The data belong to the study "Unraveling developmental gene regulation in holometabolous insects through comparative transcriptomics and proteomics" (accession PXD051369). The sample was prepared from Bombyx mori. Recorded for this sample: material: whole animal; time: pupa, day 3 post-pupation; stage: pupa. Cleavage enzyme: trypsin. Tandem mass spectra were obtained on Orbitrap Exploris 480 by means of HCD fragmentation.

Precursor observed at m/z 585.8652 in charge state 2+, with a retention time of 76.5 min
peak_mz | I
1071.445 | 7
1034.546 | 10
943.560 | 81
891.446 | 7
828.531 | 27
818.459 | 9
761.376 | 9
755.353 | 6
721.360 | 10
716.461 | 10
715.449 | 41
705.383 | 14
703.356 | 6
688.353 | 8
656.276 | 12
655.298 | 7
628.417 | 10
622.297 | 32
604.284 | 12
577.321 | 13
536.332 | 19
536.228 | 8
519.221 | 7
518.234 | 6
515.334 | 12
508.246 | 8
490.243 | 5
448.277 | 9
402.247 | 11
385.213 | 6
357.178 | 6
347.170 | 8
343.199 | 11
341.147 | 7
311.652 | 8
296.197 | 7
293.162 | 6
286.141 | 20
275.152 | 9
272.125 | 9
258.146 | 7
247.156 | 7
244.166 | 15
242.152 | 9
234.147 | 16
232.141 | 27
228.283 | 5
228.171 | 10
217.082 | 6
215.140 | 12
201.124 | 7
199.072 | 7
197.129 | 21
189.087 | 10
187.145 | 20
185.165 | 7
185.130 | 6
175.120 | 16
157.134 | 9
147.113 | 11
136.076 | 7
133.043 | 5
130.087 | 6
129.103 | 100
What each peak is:
* 175.120 = y1
* 228.171 = b2
* 232.141 = y2
* 343.199 = b3
* 402.247 = y4
* 515.334 = y5
* 536.332 = y10++
* 628.417 = y6
* 715.449 = y7
* 828.531 = y8
* 943.560 = y9
Best match: VKDISLLGLGR [99%]
PTMs: none; Calculated mass: 1169.7132 Da; Share of listed intensity explained: 31%; Bonds covered: 9 of 10; Source protein: Carboxypeptidase Q (101744086, A0A8R2ALN5); Protein positions: 127-137; Protein's organism: Bombyx mori; Measured neutral mass: 1169.716 Da
Apparently also in the isolation window: DGLALTLSNDVHGNDGR [z=3] - b3 286.141, y3 347.170, b4 357.178, y5 518.234